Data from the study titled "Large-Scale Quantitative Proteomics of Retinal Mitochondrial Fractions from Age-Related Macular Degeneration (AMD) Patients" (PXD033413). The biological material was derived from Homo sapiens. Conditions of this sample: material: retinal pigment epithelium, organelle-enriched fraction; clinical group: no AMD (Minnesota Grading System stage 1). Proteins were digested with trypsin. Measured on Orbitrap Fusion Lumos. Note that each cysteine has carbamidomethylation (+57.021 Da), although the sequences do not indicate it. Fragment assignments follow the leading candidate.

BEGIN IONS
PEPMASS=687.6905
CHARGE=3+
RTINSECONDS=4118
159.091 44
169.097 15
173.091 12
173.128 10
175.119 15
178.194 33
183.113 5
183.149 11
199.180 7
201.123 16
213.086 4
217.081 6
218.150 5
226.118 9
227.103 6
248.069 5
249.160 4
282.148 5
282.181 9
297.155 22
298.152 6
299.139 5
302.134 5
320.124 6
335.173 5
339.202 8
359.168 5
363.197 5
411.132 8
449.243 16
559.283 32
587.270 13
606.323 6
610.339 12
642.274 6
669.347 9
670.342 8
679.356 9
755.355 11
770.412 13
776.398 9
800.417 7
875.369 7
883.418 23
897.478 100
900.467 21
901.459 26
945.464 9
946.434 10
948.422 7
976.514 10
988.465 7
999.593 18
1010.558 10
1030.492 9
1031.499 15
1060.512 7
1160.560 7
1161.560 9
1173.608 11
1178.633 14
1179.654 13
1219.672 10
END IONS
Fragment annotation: {"y1 +R": 175.119, "y5": 559.283, "y7 +IQ": 800.417, "y8 +P": 897.478, "y8(2+)": 449.243, "y9 +L": 1010.558, "b2 +IS": 201.123, "b5 +EEQ": 587.270, "b7 +PA": 755.355, "b8 +Q": 883.418, "y6-18(2+)": 335.173, "b2-18": 183.113, "a2": 173.128, "int(PAL)": 282.181, "int(QPA)": 297.155, "int(PIQ)": 339.202}
Proposed peptide: ISEEQPAQPALPIQPEGTR, high, 99%
Mods: none
Precursor error: -2.0 ppm
Intensity explained: 38%
Cleavages seen: 9 of 18
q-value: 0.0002
Neutral mass: 2060.050 Da
Residues the ladder does not order: I1-S2, E3-Q5, P6-A7, P9-A10, I13-Q14, P15-T18